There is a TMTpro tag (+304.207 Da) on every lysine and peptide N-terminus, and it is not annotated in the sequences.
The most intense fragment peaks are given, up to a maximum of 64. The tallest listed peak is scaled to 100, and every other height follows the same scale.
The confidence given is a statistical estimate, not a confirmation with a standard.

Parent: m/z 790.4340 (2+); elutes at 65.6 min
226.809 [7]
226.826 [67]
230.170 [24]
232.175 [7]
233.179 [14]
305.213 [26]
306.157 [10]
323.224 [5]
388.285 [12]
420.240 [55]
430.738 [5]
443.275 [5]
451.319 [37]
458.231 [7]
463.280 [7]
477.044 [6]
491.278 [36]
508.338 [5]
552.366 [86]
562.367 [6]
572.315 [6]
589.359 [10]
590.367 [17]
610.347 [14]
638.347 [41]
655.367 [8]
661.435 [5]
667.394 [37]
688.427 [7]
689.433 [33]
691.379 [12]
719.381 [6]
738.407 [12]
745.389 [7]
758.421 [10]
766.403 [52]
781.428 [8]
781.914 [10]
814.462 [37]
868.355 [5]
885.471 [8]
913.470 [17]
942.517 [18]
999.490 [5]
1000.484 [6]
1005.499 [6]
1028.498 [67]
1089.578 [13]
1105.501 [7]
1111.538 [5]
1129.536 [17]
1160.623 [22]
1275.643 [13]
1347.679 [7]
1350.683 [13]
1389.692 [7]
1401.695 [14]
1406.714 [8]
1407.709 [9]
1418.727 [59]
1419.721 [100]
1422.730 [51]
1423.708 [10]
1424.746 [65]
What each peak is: 451.319 y1, 552.366 y2, 667.394 y3, 814.462 y4, 942.517 y5, 1089.578 y6, 1160.623 y7, 420.240 b1, 491.278 b2, 638.347 b3, 766.403 b4, 913.470 b5, 1028.498 b6, 1129.536 b7, 1111.538 b7-H2O, 463.280 a2, 610.347 a3, 738.407 a4, 885.471 a5, 781.428 prec-H2O^2+, 781.914 prec-NH3^2+, 305.213 intact tag
Proposed peptide: DAFQFDTK, probability 99%
Elemental formula: C60[13C]14H112N12[15N]4O21 | Taxon: Bdellovibrio bacteriovorus | Observed mass: 1578.853 Da

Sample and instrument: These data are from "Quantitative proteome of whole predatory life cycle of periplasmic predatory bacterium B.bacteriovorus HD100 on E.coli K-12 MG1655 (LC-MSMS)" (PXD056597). Sample origin: Bdellovibrio bacteriovorus HD100. Sample conditions: strain: HD100 and K-12 MG1655; material: cell pellet; genotype: wild type; medium: Ca/HEPES buffer. Peptides were produced with trypsin as the protease. Instrument | Orbitrap Fusion Lumos.